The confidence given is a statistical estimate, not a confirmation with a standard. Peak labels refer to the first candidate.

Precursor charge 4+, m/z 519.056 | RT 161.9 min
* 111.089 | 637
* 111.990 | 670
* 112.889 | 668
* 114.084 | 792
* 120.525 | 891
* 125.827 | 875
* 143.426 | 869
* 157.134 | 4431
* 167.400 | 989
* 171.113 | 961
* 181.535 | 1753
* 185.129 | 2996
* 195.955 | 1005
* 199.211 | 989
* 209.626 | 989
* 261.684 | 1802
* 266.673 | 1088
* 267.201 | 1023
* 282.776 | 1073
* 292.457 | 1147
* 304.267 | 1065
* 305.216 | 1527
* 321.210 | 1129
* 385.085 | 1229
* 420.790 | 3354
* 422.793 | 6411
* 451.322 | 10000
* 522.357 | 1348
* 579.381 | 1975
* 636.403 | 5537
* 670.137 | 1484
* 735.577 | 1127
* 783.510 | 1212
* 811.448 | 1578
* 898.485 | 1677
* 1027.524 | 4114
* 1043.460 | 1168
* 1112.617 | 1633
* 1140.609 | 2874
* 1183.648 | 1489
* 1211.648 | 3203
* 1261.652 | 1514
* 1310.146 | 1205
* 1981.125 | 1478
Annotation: 451.322 (y1) | 522.357 (y2) | 261.684 (y2(2+)) | 579.381 (y3) | 636.403 (y4) | 185.129 (b2) | 1027.524 (b9) | 1140.609 (b10) | 1211.648 (b11) | 157.134 (a2) | 1112.617 (a10) | 1183.648 (a11) | 171.113 (LG internal) | 305.216 (intact tag)
Best hit: ALESPERPFLAILGGAK[+304.2071], probability 0.99
Modified residues: a TMTpro tag on K17
Formula: C89[13C]7H158N22[15N]2O26
Share of listed intensity explained: 52%
Bonds covered: 8 of 16
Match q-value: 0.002
Source protein: Phosphoglycerate kinase 1 (Pgk1, P09411)
Residues the ladder does not order: A1-L2, E3-F9

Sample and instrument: The origin of the sample is Mus musculus. Recorded for this sample: strain: Ts65Dn x B6C3F1 offspring; material: cerebral cortex synaptic fraction; extract: Triton-insoluble synaptic fraction. Cleavage enzyme: trypsin. For these measurements the instrument was Orbitrap Fusion.